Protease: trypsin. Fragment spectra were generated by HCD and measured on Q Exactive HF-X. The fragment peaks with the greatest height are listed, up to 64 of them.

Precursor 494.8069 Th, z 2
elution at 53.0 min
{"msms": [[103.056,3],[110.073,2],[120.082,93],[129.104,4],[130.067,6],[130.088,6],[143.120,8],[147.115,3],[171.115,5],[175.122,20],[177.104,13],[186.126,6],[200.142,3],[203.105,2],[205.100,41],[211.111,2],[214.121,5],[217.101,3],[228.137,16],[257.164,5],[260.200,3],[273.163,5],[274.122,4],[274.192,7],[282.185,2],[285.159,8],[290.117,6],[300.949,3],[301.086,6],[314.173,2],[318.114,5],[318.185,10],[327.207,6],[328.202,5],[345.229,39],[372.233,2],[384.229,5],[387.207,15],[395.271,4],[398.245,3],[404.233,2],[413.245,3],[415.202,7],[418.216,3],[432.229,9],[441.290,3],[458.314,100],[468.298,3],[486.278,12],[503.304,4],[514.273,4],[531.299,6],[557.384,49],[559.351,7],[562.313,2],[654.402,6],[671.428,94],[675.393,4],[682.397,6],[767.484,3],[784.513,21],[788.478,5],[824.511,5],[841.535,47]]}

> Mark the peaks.
175.12 → y1+
274.19 → y2+
345.23 → y3+
458.31 → y4+
557.38 → y5+
671.43 → y6+
784.51 → y7+
841.54 → y8+
205.10 → b2+
318.19 → b3+
432.23 → b4+
531.30 → b5+
257.16 → y2-NH3+
328.20 → y3-NH3+
441.29 → y4-NH3+
654.40 → y6-NH3+
767.48 → y7-NH3+
824.51 → y8-NH3+
415.20 → b4-NH3+
514.27 → b5-NH3+
177.10 → a2+
404.23 → a4+
503.30 → a5+
143.12 → internal GL-CO
171.12 → internal GL
186.13 → internal NV-CO
200.14 → internal LN-CO
214.12 → internal NV
228.14 → internal LN
285.16 → internal GLN
327.21 → internal LNV
384.23 → internal GLNV
398.25 → internal NVIA
120.08 → imm. F

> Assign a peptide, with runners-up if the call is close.
FGLNVIAVR
Confidence in the match: 0.99
Close rivals: nothing close

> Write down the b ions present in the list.
b2, b3, b4 and b5.

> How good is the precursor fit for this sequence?
Compared with the calculated m/z (494.8006), the error amounts to +12.8 ppm.

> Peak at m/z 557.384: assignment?
Peak m/z 557.384 -> y5+: the last 5 residues (VIAVR), charge 1+.